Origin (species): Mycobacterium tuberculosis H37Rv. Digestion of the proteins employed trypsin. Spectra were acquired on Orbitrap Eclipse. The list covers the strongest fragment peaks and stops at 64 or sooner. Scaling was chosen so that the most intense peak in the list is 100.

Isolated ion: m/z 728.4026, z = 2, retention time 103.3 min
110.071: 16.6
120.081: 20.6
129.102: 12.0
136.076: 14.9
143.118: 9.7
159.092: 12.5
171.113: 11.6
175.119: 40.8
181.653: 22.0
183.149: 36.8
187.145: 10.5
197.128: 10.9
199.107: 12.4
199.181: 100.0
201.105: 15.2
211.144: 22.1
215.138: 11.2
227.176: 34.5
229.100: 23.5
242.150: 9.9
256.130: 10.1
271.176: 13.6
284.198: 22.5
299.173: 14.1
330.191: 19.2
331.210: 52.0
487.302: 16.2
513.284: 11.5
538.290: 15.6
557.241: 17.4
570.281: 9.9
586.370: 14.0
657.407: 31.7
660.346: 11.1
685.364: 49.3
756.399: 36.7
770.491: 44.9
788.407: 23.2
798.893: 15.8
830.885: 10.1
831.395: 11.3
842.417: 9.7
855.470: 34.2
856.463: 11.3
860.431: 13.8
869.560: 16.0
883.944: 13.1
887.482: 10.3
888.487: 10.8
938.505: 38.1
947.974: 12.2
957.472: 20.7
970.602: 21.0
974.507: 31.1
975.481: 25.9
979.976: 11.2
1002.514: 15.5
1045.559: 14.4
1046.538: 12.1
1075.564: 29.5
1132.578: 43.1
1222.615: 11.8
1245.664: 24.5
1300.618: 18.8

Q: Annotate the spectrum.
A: {"y1": 175.119, "y4": 487.302, "y6": 788.407, "y7": 887.482, "y8": 974.507, "y10": 1132.578, "y11": 1245.664, "b2": 211.144, "y8-NH3": 957.472, "a2": 183.149, "Imm-W": 159.092, "y7 isotope": 888.487}

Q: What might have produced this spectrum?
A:
#1 LPLSASVWDIAQR | 99%
Probable second peptide in the scan: LLGAGITSDAFHM[+15.9949]VAPAADGVR, charge 3, m/z 729.04; its peaks: b2 227.176, b3 284.198, y3 331.210, y7 685.364, y8 756.399, y9 855.470